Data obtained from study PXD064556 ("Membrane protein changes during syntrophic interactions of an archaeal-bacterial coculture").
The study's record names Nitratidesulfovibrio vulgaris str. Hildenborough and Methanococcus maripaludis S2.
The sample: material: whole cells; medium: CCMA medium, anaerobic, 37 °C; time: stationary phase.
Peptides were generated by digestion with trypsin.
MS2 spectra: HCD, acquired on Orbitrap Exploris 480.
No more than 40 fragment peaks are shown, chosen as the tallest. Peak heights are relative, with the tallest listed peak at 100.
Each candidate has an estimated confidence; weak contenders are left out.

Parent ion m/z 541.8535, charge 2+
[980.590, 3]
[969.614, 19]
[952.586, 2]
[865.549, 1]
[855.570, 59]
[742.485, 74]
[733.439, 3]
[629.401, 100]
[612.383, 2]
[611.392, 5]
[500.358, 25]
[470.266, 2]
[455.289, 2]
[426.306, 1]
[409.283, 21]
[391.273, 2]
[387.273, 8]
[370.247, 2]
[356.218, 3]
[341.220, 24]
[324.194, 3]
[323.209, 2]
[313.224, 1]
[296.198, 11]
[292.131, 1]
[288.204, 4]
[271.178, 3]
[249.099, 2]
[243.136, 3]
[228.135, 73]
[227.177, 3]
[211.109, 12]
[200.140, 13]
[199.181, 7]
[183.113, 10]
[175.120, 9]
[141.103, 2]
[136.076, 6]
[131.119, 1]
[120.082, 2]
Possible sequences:
1. LNLIEIVLR: secure
Mods: none
Elemental formula: C50H91N13O13
Theoretical neutral mass: 1081.6859 Da
Precursor error: +6.0 ppm
Bond coverage: 8 of 8
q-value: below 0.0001
Protein: F420-non-reducing hydrogenase vhu subunit U (vhuU, P0C1V5)
Taxon: Methanococcus maripaludis
What each peak is:
[980.590, 3] "unknown"
[969.614, 19] "y8"
[952.586, 2] "y8-17"
[865.549, 1] "unknown"
[855.570, 59] "y7"
[742.485, 74] "y6"
[733.439, 3] "unknown"
[629.401, 100] "y5"
[612.383, 2] "unknown"
[611.392, 5] "y5-18"
[500.358, 25] "y4"
[470.266, 2] "NLIE internal"
[455.289, 2] "IEIV internal"
[426.306, 1] "unknown"
[409.283, 21] "unknown"
[391.273, 2] "unknown"
[387.273, 8] "y3"
[370.247, 2] "y3-17"
[356.218, 3] "LIE internal"
[341.220, 24] "b3"
[324.194, 3] "b3-17"
[323.209, 2] "b3-18"
[313.224, 1] "a3"
[296.198, 11] "unknown"
[292.131, 1] "unknown"
[288.204, 4] "y2"
[271.178, 3] "y2-17"
[249.099, 2] "unknown"
[243.136, 3] "IE internal"
[228.135, 73] "b2"
[227.177, 3] "LI internal"
[211.109, 12] "b2-17"
[200.140, 13] "a2"
[199.181, 7] "LI-28 internal"
[183.113, 10] "unknown"
[175.120, 9] "y1"
[141.103, 2] "unknown"
[136.076, 6] "unknown"
[131.119, 1] "unknown"
[120.082, 2] "unknown"